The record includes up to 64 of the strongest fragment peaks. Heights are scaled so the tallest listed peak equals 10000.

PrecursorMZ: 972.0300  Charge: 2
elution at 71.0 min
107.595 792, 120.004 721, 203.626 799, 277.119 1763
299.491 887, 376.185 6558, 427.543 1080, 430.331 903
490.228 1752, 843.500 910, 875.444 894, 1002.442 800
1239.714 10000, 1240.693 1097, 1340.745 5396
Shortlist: {"(fo)-TFVNITPAEVGVLVGKDR": "30%", "T(fo)FVNITPAEVGVLVGKDR": "10%", "anything else": "60%"}
Same sequence; the site is what is uncertain.
Observed mass: 1942.045 Da
Ions assigned (top candidate):
m/z 843.500: y8
m/z 1239.714: y12
m/z 1340.745: y13 +T
m/z 277.119: b2 +(fo)-TF
m/z 376.185: b3 +V
m/z 490.228: b4 +N

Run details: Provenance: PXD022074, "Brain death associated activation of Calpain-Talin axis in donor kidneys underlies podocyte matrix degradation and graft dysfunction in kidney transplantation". Organism: Homo sapiens. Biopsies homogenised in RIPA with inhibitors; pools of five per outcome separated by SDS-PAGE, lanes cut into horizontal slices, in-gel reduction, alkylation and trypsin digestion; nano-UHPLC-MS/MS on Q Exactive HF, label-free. Conditions of this sample: run type: fraction series; material: kidney cortex biopsy, pooled; fraction: gel slice 22. Cleavage enzyme: trypsin. MS instrument: Q Exactive HF.